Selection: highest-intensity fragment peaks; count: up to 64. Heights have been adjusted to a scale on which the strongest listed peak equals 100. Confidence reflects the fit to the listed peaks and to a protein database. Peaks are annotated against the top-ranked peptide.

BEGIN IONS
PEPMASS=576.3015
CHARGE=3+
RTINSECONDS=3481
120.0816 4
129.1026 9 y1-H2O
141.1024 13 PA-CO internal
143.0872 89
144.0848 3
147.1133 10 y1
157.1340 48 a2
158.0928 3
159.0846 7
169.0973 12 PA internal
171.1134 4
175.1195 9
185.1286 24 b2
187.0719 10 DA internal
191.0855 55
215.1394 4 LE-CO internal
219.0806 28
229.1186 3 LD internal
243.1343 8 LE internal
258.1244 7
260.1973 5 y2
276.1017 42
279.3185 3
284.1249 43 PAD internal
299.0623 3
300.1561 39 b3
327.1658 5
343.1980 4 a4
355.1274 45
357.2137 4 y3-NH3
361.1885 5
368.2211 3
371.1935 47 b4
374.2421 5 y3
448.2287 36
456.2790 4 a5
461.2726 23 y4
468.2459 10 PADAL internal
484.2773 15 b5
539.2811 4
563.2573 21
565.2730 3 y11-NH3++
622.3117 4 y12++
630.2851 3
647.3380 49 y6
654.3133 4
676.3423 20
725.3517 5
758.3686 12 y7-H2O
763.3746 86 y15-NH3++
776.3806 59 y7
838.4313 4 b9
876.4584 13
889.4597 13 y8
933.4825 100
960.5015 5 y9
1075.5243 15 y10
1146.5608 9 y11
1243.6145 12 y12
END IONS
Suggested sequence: ALDAIPADALEADSNLK (99%)
Modifications: none
Formula: C74H123N19O28
Calculated monoisotopic mass: 1725.8785 Da
Intensity explained: 54%
Cleavages seen: 14 of 16
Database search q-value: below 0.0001
Source protein: Protein GrpE (grpE, Q57FK5)
Species: Brucella abortus
Precursor neutral mass: 1725.883 Da
Order taken from the database: A1-L2, A12-D13
Probably mixed in: SMGLSLDWSR/2 at m/z 576.28, with y1 = 175.1195, b2 = 219.0806, b3 = 276.1017, y3 = 448.2287, y4 = 563.2573, y5 = 676.3423, y7 = 876.4584, y8 = 933.4825

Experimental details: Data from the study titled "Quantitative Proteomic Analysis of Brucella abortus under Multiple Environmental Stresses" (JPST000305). The material is from Brucella abortus. Conditions of this sample: strain: 104-M; material: cells. Cleaved with trypsin. Spectra were acquired on Q Exactive.